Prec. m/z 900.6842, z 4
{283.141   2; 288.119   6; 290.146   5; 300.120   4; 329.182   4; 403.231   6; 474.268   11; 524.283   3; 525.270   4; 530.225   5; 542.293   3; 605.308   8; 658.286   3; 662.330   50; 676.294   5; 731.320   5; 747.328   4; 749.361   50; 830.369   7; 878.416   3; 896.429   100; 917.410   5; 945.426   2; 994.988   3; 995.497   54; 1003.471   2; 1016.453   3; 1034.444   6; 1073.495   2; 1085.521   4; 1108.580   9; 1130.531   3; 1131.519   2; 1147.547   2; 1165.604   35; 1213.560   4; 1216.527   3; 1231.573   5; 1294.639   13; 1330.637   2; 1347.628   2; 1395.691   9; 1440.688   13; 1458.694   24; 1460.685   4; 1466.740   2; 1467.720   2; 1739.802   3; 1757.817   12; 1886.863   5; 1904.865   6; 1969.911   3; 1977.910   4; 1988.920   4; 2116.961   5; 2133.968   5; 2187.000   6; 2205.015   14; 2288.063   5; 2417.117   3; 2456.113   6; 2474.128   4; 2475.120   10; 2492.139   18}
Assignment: LNTGGVSVGYHSASQPSDFTQATEGLVFSGMALDR (almost certain)
Modifications: none
Molecular formula: C155H239N43O54S
Calculated monoisotopic mass: 3598.6998 Da
Precursor mass error: +2.2 ppm
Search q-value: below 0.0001
Observed mass: 3598.708 Da
Order not shown by the fragments: L1-T3, G4-V6, S7-S14, P16-D18, D34-R35
Assignments:
{283.141   2 [none]; 288.119   6 [internal TEG]; 290.146   5 [y(2)]; 300.120   4 [internal PSD]; 329.182   4 [b(3)]; 403.231   6 [y(3)]; 474.268   11 [y(4)]; 524.283   3 [b(6)-18]; 525.270   4 [b(6)-17]; 530.225   5 [none]; 542.293   3 [b(6)]; 605.308   8 [y(5)]; 658.286   3 [none]; 662.330   50 [y(6)]; 676.294   5 [internal PSDFTQ]; 731.320   5 [none]; 747.328   4 [none]; 749.361   50 [y(7)]; 830.369   7 [none]; 878.416   3 [y(8)-18]; 896.429   100 [y(8)]; 917.410   5 [none]; 945.426   2 [none]; 994.988   3 [none]; 995.497   54 [y(9)]; 1003.471   2 [b(20)(2+)]; 1016.453   3 [none]; 1034.444   6 [none]; 1073.495   2 [none]; 1085.521   4 [none]; 1108.580   9 [y(10)]; 1130.531   3 [none]; 1131.519   2 [none]; 1147.547   2 [none]; 1165.604   35 [y(11)]; 1213.560   4 [none]; 1216.527   3 [none]; 1231.573   5 [none]; 1294.639   13 [y(12)]; 1330.637   2 [b(14)]; 1347.628   2 [none]; 1395.691   9 [y(13)]; 1440.688   13 [b(15)-18]; 1458.694   24 [b(15)]; 1460.685   4 [b(29)-18(2+)]; 1466.740   2 [y(14)]; 1467.720   2 [none]; 1739.802   3 [b(18)-18]; 1757.817   12 [b(18)]; 1886.863   5 [b(19)-18]; 1904.865   6 [b(19)]; 1969.911   3 [none]; 1977.910   4 [none]; 1988.920   4 [b(20)-17]; 2116.961   5 [b(21)-17]; 2133.968   5 [b(21)]; 2187.000   6 [b(22)-18]; 2205.015   14 [b(22)]; 2288.063   5 [b(23)-18]; 2417.117   3 [b(24)-18]; 2456.113   6 [none]; 2474.128   4 [b(25)-18]; 2475.120   10 [b(25)-17]; 2492.139   18 [b(25)]}

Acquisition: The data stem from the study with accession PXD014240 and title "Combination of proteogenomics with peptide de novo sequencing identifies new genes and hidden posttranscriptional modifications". Sample source (organism): Sordaria macrospora. Sample conditions: strain: R19027 (wild type); genotype: wild type; genome: PRJNA391581; material: mycelium; time: 7 days; medium: BMM liquid medium; method: trypsin digestion, pH 8. Protease used: trypsin.